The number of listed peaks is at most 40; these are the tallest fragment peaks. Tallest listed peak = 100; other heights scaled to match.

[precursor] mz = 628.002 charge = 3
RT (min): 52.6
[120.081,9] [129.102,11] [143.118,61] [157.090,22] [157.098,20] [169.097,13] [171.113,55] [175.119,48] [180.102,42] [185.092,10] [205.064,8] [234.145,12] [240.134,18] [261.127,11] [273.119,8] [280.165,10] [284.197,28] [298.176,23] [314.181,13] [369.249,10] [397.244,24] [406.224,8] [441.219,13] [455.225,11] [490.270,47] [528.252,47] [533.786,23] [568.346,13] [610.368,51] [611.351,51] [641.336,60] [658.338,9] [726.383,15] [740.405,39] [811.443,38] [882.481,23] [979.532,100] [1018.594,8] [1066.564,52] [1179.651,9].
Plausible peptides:
- AVLM[Oxidation]GGSALSPAAVISHER, near certain
Matched intensity: 73%
Backbone bonds with an ion: 13 of 18
Measured neutral mass: 1880.984 Da
Order taken from the database: A1-V2, G5-A8, H17-E18
Matched peaks: 979.532: y9 | 143.118: a2 | 641.336: y5 | 171.113: b2 | 1066.564: y10 | 175.119: y1 | 490.270: y9^2 | 528.252: y4 | 740.405: y6 | 811.443: y7 | 284.197: b3 | 298.176: LSP internal | 533.786: y10^2 | 882.481: y8 | 157.098: SP-28 internal | 240.134: PAA internal | 726.383: y15^2 | 441.219: y3 | 169.097: PA internal | 261.127: LM[Oxidation] internal | 185.092: SP internal | 280.165: LSP-18 internal | 1179.651: y11 | 205.064: M[Oxidation]G internal | 406.224: y7^2 | 273.119: GGSA internal

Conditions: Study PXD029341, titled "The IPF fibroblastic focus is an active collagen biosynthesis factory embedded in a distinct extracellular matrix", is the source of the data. The biological material was derived from Homo sapiens. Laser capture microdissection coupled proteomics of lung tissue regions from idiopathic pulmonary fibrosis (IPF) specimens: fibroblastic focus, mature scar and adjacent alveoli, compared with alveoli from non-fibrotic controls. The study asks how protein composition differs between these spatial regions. Laser capture microdissected tissue, trypsin digestion, peptides eluted in 30% acetonitrile and desalted; UltiMate 3000 RSLC coupled to Q Exactive HF, label-free. Protease for the digest: trypsin. Fragmentation was carried out by HCD, with Q Exactive HF as the instrument.